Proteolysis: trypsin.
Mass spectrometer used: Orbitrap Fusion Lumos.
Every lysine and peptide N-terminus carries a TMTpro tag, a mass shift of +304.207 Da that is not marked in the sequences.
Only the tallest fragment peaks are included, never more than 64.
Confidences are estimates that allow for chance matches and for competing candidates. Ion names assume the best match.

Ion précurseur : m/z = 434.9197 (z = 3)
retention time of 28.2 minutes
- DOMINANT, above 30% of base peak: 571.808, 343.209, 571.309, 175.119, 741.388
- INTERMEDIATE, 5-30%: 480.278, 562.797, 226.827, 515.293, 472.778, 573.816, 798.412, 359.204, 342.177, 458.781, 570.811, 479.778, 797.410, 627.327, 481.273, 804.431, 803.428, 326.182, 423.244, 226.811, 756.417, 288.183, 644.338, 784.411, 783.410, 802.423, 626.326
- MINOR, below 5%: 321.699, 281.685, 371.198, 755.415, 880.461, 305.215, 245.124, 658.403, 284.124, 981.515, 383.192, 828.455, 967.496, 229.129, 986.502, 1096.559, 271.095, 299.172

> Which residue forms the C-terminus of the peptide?
The residue is arginine (R).

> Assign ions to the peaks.
y(1): 175.119
y(3): 359.204
y(5): 515.293
y(6): 644.338
y(7): 741.388
y(7)(2+): 371.198
b(2)(2+): 281.685
b(5)(2+): 423.244
b(6)(2+): 472.778
y(2)-17: 245.124
y(3)-17: 342.177
y(6)-18: 626.326
y(8)-17: 880.461
b(3)-17(2+): 321.699
b(5)-17: 828.455
int. PEG: 284.124
int. PEGV: 383.192
cleaved tag: 305.215

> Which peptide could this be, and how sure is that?
TRPEGVPSR
Confidence: 0.99
Runners-up: none found